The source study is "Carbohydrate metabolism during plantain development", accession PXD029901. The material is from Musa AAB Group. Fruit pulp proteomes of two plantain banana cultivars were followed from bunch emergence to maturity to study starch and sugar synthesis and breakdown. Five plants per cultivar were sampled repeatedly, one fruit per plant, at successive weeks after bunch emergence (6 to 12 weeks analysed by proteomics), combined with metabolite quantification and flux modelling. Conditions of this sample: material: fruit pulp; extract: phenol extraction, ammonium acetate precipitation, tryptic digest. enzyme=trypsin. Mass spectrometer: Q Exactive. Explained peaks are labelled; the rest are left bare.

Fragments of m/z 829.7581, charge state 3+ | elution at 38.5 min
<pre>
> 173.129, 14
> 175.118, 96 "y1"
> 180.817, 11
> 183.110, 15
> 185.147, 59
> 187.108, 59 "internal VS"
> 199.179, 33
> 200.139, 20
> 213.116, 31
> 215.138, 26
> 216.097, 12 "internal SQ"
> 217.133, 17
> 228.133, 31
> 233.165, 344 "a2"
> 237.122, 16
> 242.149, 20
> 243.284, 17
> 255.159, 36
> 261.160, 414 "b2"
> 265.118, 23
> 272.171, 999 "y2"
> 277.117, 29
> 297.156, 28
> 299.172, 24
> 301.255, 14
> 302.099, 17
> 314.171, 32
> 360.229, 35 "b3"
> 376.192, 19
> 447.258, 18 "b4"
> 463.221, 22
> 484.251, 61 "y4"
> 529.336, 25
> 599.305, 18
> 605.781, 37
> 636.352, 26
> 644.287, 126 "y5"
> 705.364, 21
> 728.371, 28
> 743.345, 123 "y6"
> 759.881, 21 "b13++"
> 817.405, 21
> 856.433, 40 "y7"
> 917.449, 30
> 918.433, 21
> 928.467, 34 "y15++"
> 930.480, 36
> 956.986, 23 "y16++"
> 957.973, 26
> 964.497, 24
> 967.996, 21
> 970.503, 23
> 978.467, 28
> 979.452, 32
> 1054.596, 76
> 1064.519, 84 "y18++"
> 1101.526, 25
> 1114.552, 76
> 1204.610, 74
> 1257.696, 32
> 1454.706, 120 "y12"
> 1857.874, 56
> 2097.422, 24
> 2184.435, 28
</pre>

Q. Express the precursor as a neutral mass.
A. In daltons, 2486.252, from (m/z − 1.00728) × 3.

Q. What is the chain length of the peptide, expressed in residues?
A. Peptide length = 21 residues.

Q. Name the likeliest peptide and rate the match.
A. FLVSQGC(cam)IKPLC(cam)DLLVC(cam)PDPR
Certainty: 99%

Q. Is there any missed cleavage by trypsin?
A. No.